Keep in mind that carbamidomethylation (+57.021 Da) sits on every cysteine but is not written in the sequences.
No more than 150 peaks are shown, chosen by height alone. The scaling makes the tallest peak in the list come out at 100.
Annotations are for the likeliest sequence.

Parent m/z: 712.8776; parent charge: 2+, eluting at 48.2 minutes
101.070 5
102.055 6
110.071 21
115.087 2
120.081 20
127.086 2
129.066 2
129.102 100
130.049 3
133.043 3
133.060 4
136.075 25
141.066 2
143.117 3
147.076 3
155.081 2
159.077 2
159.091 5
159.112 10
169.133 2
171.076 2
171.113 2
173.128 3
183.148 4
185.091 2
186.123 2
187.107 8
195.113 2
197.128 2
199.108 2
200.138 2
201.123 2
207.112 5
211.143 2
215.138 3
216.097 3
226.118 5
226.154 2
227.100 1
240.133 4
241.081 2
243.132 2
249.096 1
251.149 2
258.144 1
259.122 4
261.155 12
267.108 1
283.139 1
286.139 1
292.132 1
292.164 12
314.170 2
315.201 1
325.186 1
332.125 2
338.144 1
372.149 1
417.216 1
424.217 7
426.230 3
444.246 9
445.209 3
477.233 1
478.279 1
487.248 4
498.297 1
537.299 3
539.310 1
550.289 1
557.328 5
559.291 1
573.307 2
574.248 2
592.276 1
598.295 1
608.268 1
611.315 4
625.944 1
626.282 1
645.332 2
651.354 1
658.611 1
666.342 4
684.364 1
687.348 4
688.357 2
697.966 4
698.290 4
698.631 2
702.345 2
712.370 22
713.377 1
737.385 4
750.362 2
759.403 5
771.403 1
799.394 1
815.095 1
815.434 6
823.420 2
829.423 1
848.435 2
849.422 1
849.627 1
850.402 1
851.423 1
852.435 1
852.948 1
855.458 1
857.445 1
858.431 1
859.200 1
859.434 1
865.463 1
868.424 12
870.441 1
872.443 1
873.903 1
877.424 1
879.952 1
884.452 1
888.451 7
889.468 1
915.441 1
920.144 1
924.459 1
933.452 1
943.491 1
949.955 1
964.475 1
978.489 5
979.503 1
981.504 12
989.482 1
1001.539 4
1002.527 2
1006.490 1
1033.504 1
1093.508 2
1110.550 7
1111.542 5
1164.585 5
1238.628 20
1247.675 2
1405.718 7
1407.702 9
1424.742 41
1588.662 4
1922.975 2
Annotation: imm E 102.055; y1 133.060; imm Y 136.075; a2 159.112; b2 187.107; y2 261.155; internal-AEI 314.170; b3 315.201; internal-MAE 332.125; y3 424.217; b4-H2O 426.230; b4 444.246; internal-EIMA 445.209; internal-AEIY 477.233; y4 537.299; b5-H2O 539.310; b5 557.328; y10-NH3^2 611.315; y5 666.342; y6 737.385; b7 759.403; y7-H2O 850.402; y7 868.424; b8-H2O 870.441; b8 888.451; y8-NH3 964.475; y8 981.504; b9 1001.539; y9-NH3 1093.508; y9 1110.550; b10 1164.585; y10 1238.628; precursor 1424.742
Ranked matches:
1. SVKEIMAEIYKN 99%
Calculated mass: 1423.7381 Da | Explained intensity: 37% | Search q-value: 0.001 | Precursor neutral mass: 1423.741 Da

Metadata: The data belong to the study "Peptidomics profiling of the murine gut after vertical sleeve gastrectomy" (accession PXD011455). Sample organism: Mus musculus. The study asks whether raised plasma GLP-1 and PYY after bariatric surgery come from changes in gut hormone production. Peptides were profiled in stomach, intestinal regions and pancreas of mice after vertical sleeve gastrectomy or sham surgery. Sample conditions: extract: 80% acetonitrile supernatant, HLB solid phase extraction, reduced and alkylated peptides. No enzymatic digestion preceded the measurement of these peptides. Spectra were acquired on Q Exactive.